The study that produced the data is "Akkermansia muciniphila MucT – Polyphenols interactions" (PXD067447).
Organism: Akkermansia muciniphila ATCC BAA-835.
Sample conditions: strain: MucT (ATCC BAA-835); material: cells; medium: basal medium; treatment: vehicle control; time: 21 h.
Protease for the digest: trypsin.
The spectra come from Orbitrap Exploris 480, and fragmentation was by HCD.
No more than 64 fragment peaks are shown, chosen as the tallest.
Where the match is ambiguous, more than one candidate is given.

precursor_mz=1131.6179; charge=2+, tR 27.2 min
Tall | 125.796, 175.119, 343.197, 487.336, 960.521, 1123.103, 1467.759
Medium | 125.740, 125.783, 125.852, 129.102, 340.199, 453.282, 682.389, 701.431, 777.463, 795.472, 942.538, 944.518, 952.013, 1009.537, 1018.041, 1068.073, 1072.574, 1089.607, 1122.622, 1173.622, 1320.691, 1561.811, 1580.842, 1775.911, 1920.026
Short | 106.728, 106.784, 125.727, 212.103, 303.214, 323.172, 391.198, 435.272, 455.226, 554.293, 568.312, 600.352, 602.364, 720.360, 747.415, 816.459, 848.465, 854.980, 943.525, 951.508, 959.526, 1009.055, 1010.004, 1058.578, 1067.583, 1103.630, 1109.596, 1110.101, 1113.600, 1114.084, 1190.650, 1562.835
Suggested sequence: KVDPNKIFFTQQDVDALKR
Probability: 99%
Alternatives: none
Monoisotopic mass: 2261.2168 Da
Precursor error: +2.0 ppm
Matched intensity: 76%
Bond coverage: 15 of 18
Source protein: Carboxyl-terminal protease (Amuc_1631, B2UM07)
Protein positions: 77-95
Taxon: Akkermansia muciniphila
Measured neutral mass: 2261.221 Da
Order taken from the database: K1-V2, P4-N5, A16-L17
Explained peaks: 175.119 y1, 303.214 y2, 487.336 y4, 602.364 y5, 701.431 y6, 816.459 y7, 944.518 y8, 1072.574 y9, 1173.622 y10, 1320.691 y11, 1467.759 y12, 1580.842 y13, 854.980 y14²⁺, 1920.026 y16, 960.521 y16²⁺, 1018.041 y17²⁺, 343.197 b3, 554.293 b5, 682.389 b6, 795.472 b7, 942.538 b8, 1089.607 b9, 1190.650 b10, 1561.811 b13, 1775.911 b15, 1562.835 y13-H2O, 951.508 y16-H2O²⁺, 952.013 y16-NH3²⁺, 777.463 b7-H2O, 1123.103 prec-NH3²⁺, 212.103 int PN, 340.199 int PNK, 453.282 int PNKI, 455.226 int DPNK, 600.352 int PNKIF, 747.415 int PNKIFF